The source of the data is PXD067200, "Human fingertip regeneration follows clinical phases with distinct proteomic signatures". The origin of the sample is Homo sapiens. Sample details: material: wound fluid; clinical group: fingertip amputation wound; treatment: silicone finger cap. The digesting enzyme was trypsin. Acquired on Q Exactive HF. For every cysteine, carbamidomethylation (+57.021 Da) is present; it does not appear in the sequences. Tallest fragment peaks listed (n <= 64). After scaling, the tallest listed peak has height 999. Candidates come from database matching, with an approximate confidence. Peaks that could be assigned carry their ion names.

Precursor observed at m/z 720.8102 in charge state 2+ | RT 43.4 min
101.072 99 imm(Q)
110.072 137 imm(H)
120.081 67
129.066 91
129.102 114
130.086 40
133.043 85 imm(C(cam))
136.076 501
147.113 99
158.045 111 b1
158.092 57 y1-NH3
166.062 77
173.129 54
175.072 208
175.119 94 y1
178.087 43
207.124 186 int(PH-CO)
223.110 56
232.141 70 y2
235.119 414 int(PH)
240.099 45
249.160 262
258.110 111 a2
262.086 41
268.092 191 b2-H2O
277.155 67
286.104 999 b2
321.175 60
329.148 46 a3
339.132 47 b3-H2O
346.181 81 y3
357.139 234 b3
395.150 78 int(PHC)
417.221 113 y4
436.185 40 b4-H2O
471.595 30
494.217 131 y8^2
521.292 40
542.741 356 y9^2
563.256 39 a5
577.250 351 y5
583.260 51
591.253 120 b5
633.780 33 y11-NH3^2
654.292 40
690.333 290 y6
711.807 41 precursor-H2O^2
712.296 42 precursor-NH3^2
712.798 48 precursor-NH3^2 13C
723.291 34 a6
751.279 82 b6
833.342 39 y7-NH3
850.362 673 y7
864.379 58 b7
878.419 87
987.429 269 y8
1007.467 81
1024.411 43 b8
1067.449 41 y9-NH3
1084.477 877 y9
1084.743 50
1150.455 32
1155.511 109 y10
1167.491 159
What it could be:
  [+27.9949]-EQAPHCICANGR (confidence 85%)
Molecular formula: C56H89N21O20S2
Theoretical neutral mass: 1439.6034 Da
Precursor mass error: +1.7 ppm
Source protein: Alpha-2-macroglobulin (A2M, P01023)
Residues: 842-853
Taxon: Homo sapiens
Neutral mass: 1439.606 Da
Residues whose order the peaks leave open: none